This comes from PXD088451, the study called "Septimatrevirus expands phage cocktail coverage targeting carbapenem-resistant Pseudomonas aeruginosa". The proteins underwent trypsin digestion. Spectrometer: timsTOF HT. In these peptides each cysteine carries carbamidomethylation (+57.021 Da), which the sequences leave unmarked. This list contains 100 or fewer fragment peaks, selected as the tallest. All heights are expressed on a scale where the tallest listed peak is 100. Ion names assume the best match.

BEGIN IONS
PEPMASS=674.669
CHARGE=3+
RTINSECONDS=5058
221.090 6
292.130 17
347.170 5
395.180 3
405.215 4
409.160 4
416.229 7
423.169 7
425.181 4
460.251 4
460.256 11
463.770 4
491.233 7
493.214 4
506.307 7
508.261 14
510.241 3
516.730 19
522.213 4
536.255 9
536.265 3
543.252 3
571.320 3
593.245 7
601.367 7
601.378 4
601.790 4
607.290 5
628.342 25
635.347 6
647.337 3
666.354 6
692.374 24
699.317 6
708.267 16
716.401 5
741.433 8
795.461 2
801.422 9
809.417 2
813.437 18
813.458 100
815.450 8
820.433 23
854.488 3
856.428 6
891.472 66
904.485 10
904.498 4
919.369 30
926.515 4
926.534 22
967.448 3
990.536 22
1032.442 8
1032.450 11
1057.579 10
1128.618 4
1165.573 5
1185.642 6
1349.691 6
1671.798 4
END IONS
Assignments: {"891.472": "y8", "919.369": "b9", "692.374": "y6", "820.433": "y7", "990.536": "y9", "708.267": "b7", "1032.450": "b10", "506.307": "y4", "593.245": "b6", "635.347": "y5", "522.213": "b5", "1671.798": "y16-NH3"}
Top candidate: M[+15.9949]SVGMADPNLVAQGEALFR
Reliability: 65%
Runners-up: MSVGM[+15.9949]ADPNLVAQGEALFR [30%]
Localization is not certain.
Neutral mass: 2020.985 Da